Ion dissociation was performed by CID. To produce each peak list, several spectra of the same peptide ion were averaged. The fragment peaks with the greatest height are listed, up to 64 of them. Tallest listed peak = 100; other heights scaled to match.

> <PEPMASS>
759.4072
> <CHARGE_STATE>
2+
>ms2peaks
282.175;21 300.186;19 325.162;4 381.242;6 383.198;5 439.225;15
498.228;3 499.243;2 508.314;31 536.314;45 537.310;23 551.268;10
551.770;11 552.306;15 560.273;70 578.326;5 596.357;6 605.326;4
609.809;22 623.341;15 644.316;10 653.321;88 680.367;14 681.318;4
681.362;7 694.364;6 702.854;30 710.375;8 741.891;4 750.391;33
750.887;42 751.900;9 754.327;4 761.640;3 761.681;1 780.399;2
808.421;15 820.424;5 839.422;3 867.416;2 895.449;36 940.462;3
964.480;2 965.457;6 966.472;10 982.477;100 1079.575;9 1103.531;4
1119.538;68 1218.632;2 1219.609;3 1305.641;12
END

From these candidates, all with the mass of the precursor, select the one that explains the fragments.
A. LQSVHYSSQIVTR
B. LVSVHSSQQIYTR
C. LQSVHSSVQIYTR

B
Matched b and y ions stand at 1 for A, 18 for B and 6 for C.

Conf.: near certain
Ion assignments: y3+ (439.225) | y4+ (552.306) | y5+ (680.367) | y6+ (808.421) | y7+ (895.449) | y8+ (982.477) | y9+ (1119.538) | y9++ (560.273) | y10++ (609.809) | y11+ (1305.641) | y11++ (653.321) | y12++ (702.854) | b3+ (300.186) | b5+ (536.314) | b6+ (623.341) | b7+ (710.375) | b9+ (966.472) | b10+ (1079.575) | y8-H2O+ (964.480) | y8-NH3+ (965.457) | y9-H2O++ (551.268) | y9-NH3++ (551.770) | y11-H2O++ (644.316) | b3-H2O+ (282.175) | b4-H2O+ (381.242) | b6-H2O+ (605.326) | b8-H2O+ (820.424) | a5+ (508.314) | precursor-H2O++ (750.391) | precursor-NH3++ (750.887) | b5+ iso1 (537.310) | y5+ iso1 (681.362)